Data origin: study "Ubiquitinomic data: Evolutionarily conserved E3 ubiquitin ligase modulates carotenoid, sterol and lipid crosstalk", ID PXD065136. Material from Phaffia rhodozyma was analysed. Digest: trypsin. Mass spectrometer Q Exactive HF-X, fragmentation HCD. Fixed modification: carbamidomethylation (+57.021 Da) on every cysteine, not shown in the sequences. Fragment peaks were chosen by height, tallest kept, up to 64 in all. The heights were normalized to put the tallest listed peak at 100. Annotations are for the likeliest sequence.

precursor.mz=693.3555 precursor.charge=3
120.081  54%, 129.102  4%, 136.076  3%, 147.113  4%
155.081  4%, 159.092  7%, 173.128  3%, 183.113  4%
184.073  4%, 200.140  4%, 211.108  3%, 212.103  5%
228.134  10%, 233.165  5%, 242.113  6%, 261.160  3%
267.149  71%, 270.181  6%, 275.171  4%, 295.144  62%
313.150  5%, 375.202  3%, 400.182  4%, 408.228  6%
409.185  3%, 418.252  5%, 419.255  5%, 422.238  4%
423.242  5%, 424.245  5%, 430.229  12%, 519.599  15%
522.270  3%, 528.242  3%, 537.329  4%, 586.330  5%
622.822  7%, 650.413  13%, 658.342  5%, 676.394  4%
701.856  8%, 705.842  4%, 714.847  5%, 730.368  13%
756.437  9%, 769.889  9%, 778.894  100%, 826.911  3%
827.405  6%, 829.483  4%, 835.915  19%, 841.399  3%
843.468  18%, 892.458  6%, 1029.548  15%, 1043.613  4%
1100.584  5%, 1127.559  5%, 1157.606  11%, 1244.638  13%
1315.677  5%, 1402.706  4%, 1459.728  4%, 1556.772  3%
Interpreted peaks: 147.113 is y1 | 430.229 is y4 | 586.330 is y5 | 756.437 is y7 | 843.468 is y8 | 422.238 is y8^2+ | 1029.548 is y9 | 1100.584 is y10 | 1157.606 is y11 | 1244.638 is y12 | 622.822 is y12^2+ | 1315.677 is y13 | 658.342 is y13^2+ | 1402.706 is y14 | 701.856 is y14^2+ | 1459.728 is y15 | 730.368 is y15^2+ | 1556.772 is y16 | 778.894 is y16^2+ | 835.915 is y17^2+ | 892.458 is y18^2+ | 295.144 is b2 | 408.228 is b3 | 522.270 is b4 | 129.102 is y1-H2O | 769.889 is y16-H2O^2+ | 826.911 is y17-H2O^2+ | 827.405 is y17-NH3^2+ | 267.149 is a2 | 155.081 is int. PG | 200.140 is int. IN-CO | 212.103 is int. NP | 228.134 is int. IN | 233.165 is int. FI-CO | 242.113 is int. PGS | 261.160 is int. FI | 313.150 is int. PGSA | 375.202 is int. FIN | 400.182 is int. PGSAS | 120.081 is immonium F | 159.092 is immonium W
Best match: FFINPGSASGAWSGLRPGEK
Certainty: high
Next best: nothing close
Calculated mass: 2077.0381 Da | Mass error: +3.1 ppm | Explained intensity: 83% | Cleavages seen: 15 of 19 | Organism: Phaffia rhodozyma | Residues whose order the peaks leave open: G14-L15, P17-E19